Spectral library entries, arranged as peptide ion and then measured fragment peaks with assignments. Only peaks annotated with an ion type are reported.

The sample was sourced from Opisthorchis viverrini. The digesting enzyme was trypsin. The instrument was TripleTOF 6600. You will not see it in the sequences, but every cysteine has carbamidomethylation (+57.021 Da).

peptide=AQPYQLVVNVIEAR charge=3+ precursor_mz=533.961
175.1156	19	y1
183.0782	56	b2-NH3
200.1082	75	b2
214.1199	13	VN internal
375.1960	19	y3
389.1813	25	QPY internal
435.2536	13	y11 3+
488.2794	76	y4
587.3605	44	y5
601.3229	26	PYQLV internal
700.8928	38	y12 2+
701.3810	100	b6
800.4172	25	b7
800.4646	76	y7
882.4633	13	b8-NH3
899.5350	25	y8
995.5827	18	y9-NH3
1013.5173	18	b9
Certainty: 90%

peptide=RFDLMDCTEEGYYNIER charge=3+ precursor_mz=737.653
316.1153	6	EEG internal
389.6756	12	b6 2+
419.1926	6	b3
531.2769	15	y4
575.7411	9	b9-H2O 2+
663.3054	17	b5
694.3593	42	y5
778.3582	47	b6
857.3984	20	y6
914.4315	100	y7
938.3733	15	b7
1021.4308	17	b8-H2O
1026.4465	9	y8-NH3
1039.4283	24	b8
1043.4948	21	y8
1168.4706	13	b9
1172.5592	11	y9
1273.5881	9	y10
1297.5197	9	b10
1354.5454	26	b11
Certainty: 99%

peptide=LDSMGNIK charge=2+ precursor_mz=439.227
147.1183	7	y1
201.1264	7	a2
229.1150	52	b2
260.1891	8	y2
430.7113	10	p-NH3 2+
431.2542	25	y4
562.3037	11	y5
618.2419	7	b6
631.3101	7	y6-H2O
649.3325	100	y6
746.3393	13	y7-H2O
764.3713	33	y7
Certainty: 99%

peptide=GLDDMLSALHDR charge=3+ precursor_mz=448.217
143.1185	73	a2
171.1130	18	b2
362.0998	15	DDM internal
406.2248	13	y7 2+
427.2048	13	y3
475.1892	14	LDDM internal
529.2401	15	y9 2+
540.2920	9	y4
586.7542	41	y10 2+
611.3336	19	y5
680.3624	9	y6-H2O
698.3411	46	y6
811.4398	28	y7
942.4937	18	y8
1172.5466	100	y10
Certainty: 99%

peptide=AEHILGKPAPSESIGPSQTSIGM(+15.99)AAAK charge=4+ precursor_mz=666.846
338.1467	50	b3
451.2233	31	b4
507.2531	32	y5
564.2669	46	y6
564.3008	92	b5
613.3679	37	y7-CH4SO
650.3359	24	b13-H2O 2+
659.3424	54	b13 2+
677.3621	62	y7
700.3860	31	y8-CH4SO
707.3609	23	b14-NH3 2+
744.3940	41	b15 2+
764.3976	69	y8
836.4276	31	b17 2+
865.4363	100	y9
900.4753	31	b18 2+
942.0178	23	b19-H2O 2+
976.4720	33	y10-NH3
1080.5624	25	y11
1083.5518	15	b11-H2O
1430.7893	16	b14
1487.7511	15	b15
Certainty: 99%